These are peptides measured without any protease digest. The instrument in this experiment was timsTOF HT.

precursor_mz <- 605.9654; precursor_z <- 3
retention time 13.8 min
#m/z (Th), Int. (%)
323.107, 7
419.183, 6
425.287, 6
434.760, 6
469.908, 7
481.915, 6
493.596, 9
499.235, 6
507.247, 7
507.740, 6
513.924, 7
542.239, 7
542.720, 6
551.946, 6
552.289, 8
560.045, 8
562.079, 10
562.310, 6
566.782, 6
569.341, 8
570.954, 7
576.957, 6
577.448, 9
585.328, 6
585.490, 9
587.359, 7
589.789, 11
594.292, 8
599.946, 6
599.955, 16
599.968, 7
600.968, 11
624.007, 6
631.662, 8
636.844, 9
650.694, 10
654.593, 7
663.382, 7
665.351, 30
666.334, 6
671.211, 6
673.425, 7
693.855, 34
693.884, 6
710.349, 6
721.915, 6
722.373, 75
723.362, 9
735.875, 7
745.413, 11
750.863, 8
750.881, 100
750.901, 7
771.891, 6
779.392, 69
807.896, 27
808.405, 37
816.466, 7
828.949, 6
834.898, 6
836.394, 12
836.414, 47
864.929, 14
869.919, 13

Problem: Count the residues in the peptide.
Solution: Number of residues: 22.

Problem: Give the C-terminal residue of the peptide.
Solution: That is glutamate (E).

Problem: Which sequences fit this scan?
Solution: SGGGGGGGGGDRGAAGASRLLE
ID confidence: secure

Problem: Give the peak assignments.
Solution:
m/z 599.955: parent-H2O+++
m/z 636.844: y(13)++
m/z 665.351: y(14)++
m/z 693.855: y(15)++
m/z 722.373: y(16)++
m/z 745.413: y(7)+
m/z 750.881: y(17)++
m/z 779.392: y(18)++
m/z 807.896: y(19)++
m/z 808.405: y(19)++ M+1
m/z 816.466: y(8)+
m/z 834.898: b(21)++
m/z 836.414: y(20)++
m/z 864.929: y(21)++

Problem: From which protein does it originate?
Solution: Glycine dehydrogenase (decarboxylating), mitochondrial (Gldc, Q91W43), residues 38 to 59.

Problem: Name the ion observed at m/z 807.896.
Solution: The peak at m/z 807.896 is the ion y(19)++, which here means the last 19 residues (GGGGGGGDRGAAGASRLLE), charge 2+.

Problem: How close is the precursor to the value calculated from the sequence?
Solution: The theoretical value, m/z 605.9613, yields a relative error of +6.8 ppm.

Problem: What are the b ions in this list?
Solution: b21.